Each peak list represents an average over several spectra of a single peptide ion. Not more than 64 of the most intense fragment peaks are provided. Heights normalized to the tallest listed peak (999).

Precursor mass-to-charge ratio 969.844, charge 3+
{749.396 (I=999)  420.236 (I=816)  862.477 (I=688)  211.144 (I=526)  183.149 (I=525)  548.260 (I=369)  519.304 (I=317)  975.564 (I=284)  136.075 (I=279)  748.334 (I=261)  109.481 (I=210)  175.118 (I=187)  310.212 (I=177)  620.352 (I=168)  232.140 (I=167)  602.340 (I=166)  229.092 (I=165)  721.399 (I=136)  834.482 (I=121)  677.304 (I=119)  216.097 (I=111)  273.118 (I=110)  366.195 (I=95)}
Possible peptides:
  (itraq8)-DVTELIGNTPLVYLNNVAEGC(cam)VGR	90%
Elemental formula: C119[13C]7H207N34[15N]O41S
Backbone bonds with an ion: 11 of 23
Protein match: Cysteine synthase 1 (OASA1, P47998)
Location: 8-31
Species: Arabidopsis thaliana
Annotation:
ion	m/z
y(1)	175.118
y(2)	232.140
y(5)	548.260
y(6)	677.304
y(7)	748.334
b(1)	420.236
b(2)	519.304
b(3)	620.352
b(4)	749.396
b(5)	862.477
b(6)	975.564
b(3)-18	602.340
a(4)	721.399
a(5)	834.482
internal PL-28	183.149
internal PL	211.144
internal NT	216.097
internal NN	229.092
internal GNT	273.118
internal PLV	310.212
immonium Y	136.075

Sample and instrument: Sample source (organism): Arabidopsis thaliana. Fragmentation technique: HCD.